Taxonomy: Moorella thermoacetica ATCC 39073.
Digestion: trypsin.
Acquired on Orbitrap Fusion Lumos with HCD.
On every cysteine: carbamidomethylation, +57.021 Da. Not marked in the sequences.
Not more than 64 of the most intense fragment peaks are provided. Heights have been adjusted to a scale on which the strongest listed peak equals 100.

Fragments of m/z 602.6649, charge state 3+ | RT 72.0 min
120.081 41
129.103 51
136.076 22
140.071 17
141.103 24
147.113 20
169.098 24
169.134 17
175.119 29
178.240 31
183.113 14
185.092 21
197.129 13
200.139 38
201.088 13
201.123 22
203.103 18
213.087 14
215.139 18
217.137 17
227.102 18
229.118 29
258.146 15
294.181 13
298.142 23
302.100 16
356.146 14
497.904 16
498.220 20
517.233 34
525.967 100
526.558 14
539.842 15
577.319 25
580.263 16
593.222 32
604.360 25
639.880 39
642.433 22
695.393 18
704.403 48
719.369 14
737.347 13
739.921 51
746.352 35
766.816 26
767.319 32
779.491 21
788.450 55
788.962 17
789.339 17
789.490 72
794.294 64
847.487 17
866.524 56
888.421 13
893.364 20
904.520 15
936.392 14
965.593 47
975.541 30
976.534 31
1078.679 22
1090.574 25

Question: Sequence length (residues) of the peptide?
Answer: 16 residues.

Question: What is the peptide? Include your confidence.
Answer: ETPAEAEIVSHQLLLR (prob. 0.99)

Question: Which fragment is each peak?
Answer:
175.119,y1
203.103,a2
213.087,b2-H2O
298.142,int. PAE
498.220,int. PAEAE
525.967,y14+++
539.842,y9++
604.360,y10++
639.880,y11++
642.433,y5
695.393,y12-H2O++
704.403,y12++
739.921,y13++
779.491,y6
788.450,y14++
866.524,y7
965.593,y8
1078.679,y9